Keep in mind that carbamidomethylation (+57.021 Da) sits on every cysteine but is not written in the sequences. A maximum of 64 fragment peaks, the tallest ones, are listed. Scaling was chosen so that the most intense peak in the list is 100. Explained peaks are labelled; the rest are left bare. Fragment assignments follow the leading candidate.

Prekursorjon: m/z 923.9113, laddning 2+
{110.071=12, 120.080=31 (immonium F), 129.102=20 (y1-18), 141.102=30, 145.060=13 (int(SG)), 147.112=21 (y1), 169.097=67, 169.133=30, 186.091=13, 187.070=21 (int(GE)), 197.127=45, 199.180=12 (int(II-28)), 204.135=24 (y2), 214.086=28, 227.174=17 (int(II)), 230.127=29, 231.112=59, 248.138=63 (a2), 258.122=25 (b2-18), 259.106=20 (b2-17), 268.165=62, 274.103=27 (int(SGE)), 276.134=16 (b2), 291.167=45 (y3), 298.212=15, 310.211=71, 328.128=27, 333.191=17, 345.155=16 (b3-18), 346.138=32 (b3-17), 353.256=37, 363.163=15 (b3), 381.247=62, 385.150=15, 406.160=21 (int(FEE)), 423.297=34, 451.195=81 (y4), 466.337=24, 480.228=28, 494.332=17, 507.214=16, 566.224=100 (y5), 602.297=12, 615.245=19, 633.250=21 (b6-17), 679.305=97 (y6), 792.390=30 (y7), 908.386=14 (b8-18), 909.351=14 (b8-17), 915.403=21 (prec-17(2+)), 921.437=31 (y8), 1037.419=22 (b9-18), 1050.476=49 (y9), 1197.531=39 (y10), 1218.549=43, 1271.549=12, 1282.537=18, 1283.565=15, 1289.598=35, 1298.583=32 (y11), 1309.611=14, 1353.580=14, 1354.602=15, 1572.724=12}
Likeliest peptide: QFSGETFEEIIDCSGK
Confidence: confident
Not ruled out: none found
Molecular formula: C79H119N19O30S; Precursor error: -0.6 ppm; Intensity explained: 51%; Bonds covered: 13 of 15; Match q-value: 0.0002; Residues the ladder does not order: Q1-F2, G4-E5

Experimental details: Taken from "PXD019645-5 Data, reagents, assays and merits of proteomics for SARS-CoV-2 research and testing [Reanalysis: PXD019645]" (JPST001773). The peptides result from digestion with trypsin. What were the spectra measured on? Orbitrap Fusion Lumos.